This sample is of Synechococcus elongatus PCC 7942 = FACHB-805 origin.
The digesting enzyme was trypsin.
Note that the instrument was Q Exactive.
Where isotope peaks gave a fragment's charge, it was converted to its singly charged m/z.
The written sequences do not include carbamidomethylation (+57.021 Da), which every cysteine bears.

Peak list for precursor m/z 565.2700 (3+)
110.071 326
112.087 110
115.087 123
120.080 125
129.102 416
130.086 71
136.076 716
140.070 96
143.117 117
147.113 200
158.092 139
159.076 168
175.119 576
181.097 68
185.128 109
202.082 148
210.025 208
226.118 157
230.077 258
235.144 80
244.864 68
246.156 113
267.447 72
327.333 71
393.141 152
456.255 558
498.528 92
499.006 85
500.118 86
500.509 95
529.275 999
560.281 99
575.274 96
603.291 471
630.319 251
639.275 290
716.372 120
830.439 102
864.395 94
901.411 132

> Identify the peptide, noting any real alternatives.
RVEAM(ox)INSM(ox)TPQER
How sure: 99%

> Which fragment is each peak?
112.087 = immonium R-NH3; 120.080 = b2-NH3++; 158.092 = y1-NH3; 175.119 = y1; 202.082 = int NS; 226.118 = int PQ; 456.255 = b4; 529.275 = y4; 603.291 = b5; 630.319 = y5; 716.372 = b6; 864.395 = y7

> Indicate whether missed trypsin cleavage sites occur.
1, on the C-terminal side of R1.

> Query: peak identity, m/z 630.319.
For m/z 630.319, the assignment is y5: the last 5 residues (TPQER), charge 1+.

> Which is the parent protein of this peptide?
Signal recognition particle protein (ffh, Q55311), residues 373 to 386 (not unique: other genes encoding it, 1).

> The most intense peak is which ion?
That's y4 at m/z 529.275, in other words the last 4 residues (PQER), charge 1+.